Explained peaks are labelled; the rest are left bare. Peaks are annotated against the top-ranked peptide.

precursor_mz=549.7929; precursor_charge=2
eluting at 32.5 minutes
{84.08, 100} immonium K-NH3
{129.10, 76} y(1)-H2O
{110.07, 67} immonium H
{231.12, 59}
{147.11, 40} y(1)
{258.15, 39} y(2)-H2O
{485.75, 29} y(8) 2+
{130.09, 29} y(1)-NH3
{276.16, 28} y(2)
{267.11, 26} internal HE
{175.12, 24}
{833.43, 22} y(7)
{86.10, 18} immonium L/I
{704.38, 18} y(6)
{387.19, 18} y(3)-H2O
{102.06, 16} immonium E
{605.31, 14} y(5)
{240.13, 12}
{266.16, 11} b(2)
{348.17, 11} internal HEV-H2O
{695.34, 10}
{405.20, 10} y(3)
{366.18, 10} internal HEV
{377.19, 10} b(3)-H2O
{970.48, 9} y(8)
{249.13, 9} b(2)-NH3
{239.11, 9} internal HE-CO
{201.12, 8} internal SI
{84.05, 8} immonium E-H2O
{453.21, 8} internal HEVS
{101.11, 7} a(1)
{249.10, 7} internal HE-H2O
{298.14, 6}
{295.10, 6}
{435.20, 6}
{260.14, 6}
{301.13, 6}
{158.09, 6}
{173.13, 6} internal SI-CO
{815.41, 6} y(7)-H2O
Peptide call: KHEVSIEEK [almost certain, 99%]
Chemical formula: C47H79N13O17
Monoisotopic mass: 1097.5717 Da
Precursor error: -0.4 ppm
Share of listed intensity explained: 82%
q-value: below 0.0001
Precursor neutral mass: 1097.571 Da
Residues the ladder does not order: S5-I6

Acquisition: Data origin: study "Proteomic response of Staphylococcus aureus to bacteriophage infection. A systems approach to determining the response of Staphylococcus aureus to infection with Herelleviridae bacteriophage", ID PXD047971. Sampled organism(s): Staphylococcus aureus. Sample details: strain: SA191REV (sequence type 239); material: cells; medium: LB. Proteins were digested with trypsin. Acquired on Q Exactive HF.